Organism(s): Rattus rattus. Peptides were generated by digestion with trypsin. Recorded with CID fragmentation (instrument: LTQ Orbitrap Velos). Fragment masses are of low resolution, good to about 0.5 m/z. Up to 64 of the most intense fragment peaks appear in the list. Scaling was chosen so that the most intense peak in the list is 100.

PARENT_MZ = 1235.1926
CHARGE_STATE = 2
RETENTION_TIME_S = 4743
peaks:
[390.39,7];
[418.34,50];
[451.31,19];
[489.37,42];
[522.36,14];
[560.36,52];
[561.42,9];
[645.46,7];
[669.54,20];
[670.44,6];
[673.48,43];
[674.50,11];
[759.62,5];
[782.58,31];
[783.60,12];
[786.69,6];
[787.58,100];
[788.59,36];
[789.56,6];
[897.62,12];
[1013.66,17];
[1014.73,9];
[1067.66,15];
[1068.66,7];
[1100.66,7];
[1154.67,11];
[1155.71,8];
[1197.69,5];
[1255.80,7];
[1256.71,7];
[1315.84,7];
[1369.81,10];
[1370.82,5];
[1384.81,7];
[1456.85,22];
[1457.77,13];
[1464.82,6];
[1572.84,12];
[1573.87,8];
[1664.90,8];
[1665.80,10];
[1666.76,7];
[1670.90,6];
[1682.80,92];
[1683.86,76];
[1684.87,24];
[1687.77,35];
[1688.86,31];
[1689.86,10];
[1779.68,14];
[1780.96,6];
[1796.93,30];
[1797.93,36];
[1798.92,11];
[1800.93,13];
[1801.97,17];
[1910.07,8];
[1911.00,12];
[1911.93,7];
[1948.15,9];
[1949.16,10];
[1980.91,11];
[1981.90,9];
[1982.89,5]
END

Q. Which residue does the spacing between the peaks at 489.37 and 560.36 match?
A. It works out to 70.99, which fits alanine (A) (residue mass 71.04).

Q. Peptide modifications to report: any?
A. Yes. Mods: an iTRAQ 8-plex tag on the N-terminus and an iTRAQ 8-plex tag on K18.

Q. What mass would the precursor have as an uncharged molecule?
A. 2468.371 Da, calculated as (m/z − 1.00728) × 2.

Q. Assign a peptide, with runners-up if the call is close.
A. [iTRAQ8plex]-LAALNPESNTSGLDIFAK[iTRAQ8plex], probability 0.99

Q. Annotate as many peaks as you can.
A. 390.39 = a1, 418.34 = b1, 451.31 = y1, 489.37 = b2, 522.36 = y2, 560.36 = b3, 561.42 = b3 isotope, 645.46 = a4, 669.54 = y3, 670.44 = y3 isotope, 673.48 = b4, 674.50 = b4 isotope, 759.62 = a5, 782.58 = y4, 783.60 = y4 isotope, 787.58 = b5, 788.59 = b5 isotope, 897.62 = y5, 1013.66 = b7, 1014.73 = b7 isotope, 1067.66 = y7, 1068.66 = y7 isotope, 1100.66 = b8, 1154.67 = y8, 1155.71 = y8 isotope, 1197.69 = b9-NH3, 1255.80 = y9, 1315.84 = b10, 1369.81 = y10, 1370.82 = y10 isotope, 1384.81 = b11-H2O, 1456.85 = y11, 1457.77 = y11 isotope, 1572.84 = b13, 1573.87 = b13 isotope, 1664.90 = y13-H2O, 1665.80 = y13-NH3, 1666.76 = y13-NH3 isotope, 1670.90 = b14-NH3, 1682.80 = y13, 1683.86 = y13 isotope, 1687.77 = b14, 1688.86 = b14 isotope, 1796.93 = y14, 1797.93 = y14 isotope, 1800.93 = b15, 1801.97 = b15 isotope, 1910.07 = y15, 1911.00 = y15 isotope, 1948.15 = b16, 1949.16 = b16 isotope

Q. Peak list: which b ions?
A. b1, b2, b3, b4, b5, b7, b8, b10, b13, b14, b15 and b16.